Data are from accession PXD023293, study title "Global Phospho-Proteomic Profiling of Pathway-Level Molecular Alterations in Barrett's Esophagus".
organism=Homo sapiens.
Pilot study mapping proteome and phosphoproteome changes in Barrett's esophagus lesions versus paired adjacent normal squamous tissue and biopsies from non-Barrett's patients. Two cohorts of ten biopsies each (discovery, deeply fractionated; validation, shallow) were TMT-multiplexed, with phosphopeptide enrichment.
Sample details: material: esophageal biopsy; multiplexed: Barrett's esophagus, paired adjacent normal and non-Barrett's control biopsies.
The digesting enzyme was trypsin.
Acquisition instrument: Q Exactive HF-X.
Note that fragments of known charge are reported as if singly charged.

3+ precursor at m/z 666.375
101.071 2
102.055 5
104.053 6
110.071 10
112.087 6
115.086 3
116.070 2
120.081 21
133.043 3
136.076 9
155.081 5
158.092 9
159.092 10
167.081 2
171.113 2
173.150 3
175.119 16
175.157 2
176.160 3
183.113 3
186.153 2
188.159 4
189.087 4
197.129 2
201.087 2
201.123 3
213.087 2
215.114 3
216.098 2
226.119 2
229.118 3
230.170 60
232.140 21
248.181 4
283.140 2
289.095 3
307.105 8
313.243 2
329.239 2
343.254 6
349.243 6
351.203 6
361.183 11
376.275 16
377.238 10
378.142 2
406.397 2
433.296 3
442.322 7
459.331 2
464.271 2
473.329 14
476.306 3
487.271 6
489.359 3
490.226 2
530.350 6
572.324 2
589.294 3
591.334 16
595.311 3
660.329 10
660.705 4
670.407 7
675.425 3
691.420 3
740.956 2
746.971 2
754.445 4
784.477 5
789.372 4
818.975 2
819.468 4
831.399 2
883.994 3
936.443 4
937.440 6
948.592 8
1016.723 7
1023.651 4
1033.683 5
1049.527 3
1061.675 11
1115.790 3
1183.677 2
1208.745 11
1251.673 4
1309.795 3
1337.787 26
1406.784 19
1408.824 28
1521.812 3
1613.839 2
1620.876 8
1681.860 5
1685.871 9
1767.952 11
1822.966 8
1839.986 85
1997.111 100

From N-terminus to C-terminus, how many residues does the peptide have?
Length: 13 residues.

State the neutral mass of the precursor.
Taking the proton mass 1.00728 off the m/z and then multiplying by 3 gives 1996.103 Da.

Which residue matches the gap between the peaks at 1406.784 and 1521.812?
Between the peaks lies a gap of 115.028, matching aspartate (D), for which the residue mass is 115.027.

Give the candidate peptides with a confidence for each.
(tmt)-FVDK(tmt)LFEAVEEGR
ID confidence: almost certain, 99%

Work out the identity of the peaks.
{"102.055": "imm. E", "112.087": "imm. R-NH3", "120.081": "imm. F", "158.092": "y1-NH3", "175.119": "y1", "215.114": "y2-NH3", "230.170": "whole tag", "232.140": "y2", "349.243": "a1", "361.183": "y3", "377.238": "b1", "476.306": "b2", "490.226": "y4", "589.294": "y5", "591.334": "b3", "660.329": "y6", "660.705": "prec-NH3+++", "754.445": "b9++", "789.372": "y7", "818.975": "b10++", "936.443": "y8", "948.592": "b4", "1033.683": "a5", "1049.527": "y9", "1061.675": "b5", "1208.745": "b6", "1309.795": "a7", "1337.787": "b7", "1406.784": "y10", "1408.824": "b8", "1521.812": "y11", "1620.876": "y12", "1997.111": "prec"}

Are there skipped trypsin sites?
The peptide has 1, after K4.